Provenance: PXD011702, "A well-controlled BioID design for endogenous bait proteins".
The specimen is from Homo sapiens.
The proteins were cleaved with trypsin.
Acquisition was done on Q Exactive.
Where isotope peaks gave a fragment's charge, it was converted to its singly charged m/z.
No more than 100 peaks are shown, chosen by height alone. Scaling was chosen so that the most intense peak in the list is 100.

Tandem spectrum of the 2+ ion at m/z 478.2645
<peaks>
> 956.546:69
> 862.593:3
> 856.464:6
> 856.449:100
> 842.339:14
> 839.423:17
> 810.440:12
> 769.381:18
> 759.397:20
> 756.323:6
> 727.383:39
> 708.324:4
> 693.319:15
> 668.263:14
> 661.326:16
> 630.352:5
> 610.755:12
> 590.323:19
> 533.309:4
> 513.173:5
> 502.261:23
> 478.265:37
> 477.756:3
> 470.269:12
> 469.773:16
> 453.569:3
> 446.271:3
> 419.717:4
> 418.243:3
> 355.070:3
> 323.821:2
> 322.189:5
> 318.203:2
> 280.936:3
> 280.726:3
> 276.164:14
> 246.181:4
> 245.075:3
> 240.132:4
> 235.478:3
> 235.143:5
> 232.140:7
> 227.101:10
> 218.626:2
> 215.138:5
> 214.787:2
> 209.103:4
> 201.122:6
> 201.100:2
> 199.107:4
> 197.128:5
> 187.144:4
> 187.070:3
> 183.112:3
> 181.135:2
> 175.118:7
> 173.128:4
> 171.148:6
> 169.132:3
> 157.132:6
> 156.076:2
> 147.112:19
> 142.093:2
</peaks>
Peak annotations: 175.118 -> y1, 276.164 -> y2, 502.261 -> y4, 630.352 -> y5, 759.397 -> y6, 856.449 -> y7, 197.128 -> b2, 839.423 -> y7-NH3, 533.309 -> b5-H2O, 169.132 -> a2, 478.265 -> p++
Suggested sequence: VPEKPETR (99%)
Calculated mass: 954.5134 Da; Precursor mass error: +1.0 ppm; Cleavages seen: 6 of 7; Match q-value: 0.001; Source protein: Spliceosome associated factor 3, U4/U6 recycling protein (SART3, Q15020); Protein positions: 883-890; Neutral mass: 954.514 Da